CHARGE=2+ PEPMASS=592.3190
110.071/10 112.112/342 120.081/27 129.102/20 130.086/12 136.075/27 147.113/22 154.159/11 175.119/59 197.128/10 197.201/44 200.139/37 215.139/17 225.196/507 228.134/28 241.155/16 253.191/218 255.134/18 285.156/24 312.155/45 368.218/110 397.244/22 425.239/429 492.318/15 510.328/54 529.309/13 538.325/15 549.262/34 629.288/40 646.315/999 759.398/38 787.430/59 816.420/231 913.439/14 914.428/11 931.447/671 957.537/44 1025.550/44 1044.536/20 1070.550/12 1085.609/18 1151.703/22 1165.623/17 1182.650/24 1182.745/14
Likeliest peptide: (+26)-ILDGLPGSTER - high, 85%; else something else - very low, 15%
Mods: an acetaldehyde adduct on the N-terminus | Calculated mass: 1182.6245 Da | Precursor error: -0.8 ppm | Backbone bonds with an ion: 7 of 10 | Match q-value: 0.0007 | Observed mass: 1182.623 Da | Order not shown by the fragments: G7-E10
Assignments: 112.112 -> a1, 175.119 -> y1, 225.196 -> a2, 253.191 -> b2, 368.218 -> b3, 397.244 -> a4, 425.239 -> b4, 510.328 -> a5, 538.325 -> b5, 549.262 -> y5, 629.288 -> y6-NH3, 646.315 -> y6, 759.398 -> y7, 816.420 -> y8, 913.439 -> y9-H2O, 914.428 -> y9-NH3, 931.447 -> y9, 1044.536 -> y10

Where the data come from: Sample source (organism): Nicotiana benthamiana. Conditions of this sample: material: leaf nuclear fractions and isolated Cajal bodies; extract: fluorescence-activated sorted nuclei and particles, crosslink reversed; method: label-free, Orbitrap Exploris 480, top20 HCD; pooled peak list. The protease here was trypsin. Fragments with a clear isotope pattern were recalculated as singly charged ions.